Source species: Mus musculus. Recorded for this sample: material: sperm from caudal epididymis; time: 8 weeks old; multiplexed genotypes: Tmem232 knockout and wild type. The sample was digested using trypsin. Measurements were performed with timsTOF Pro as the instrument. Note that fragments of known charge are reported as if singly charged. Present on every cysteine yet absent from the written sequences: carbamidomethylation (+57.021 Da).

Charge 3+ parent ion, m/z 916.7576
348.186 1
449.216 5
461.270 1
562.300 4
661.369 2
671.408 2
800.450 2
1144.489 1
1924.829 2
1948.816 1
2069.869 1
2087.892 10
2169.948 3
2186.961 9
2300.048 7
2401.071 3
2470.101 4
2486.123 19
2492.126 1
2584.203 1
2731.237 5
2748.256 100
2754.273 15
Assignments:
m/z 348.186: y3
m/z 461.270: y4
m/z 671.408: y6
m/z 800.450: y7
m/z 1924.829: y16
m/z 2087.892: y17
m/z 2186.961: y18
m/z 2300.048: y19
m/z 2486.123: y20
m/z 449.216: b3
m/z 562.300: b4
m/z 661.369: b5
m/z 1948.816: b15
m/z 2401.071: b19
m/z 2069.869: y17-H2O
m/z 2169.948: y18-NH3
m/z 2470.101: b20-H2O
m/z 2748.256: precursor
Matches:
  YVWLVYEQEQPLSCDEPILSNK, carrying a calcium ion in place of two protons (+37.947 Da) at an undetermined site - 0.40
Neutral mass: 2747.251 Da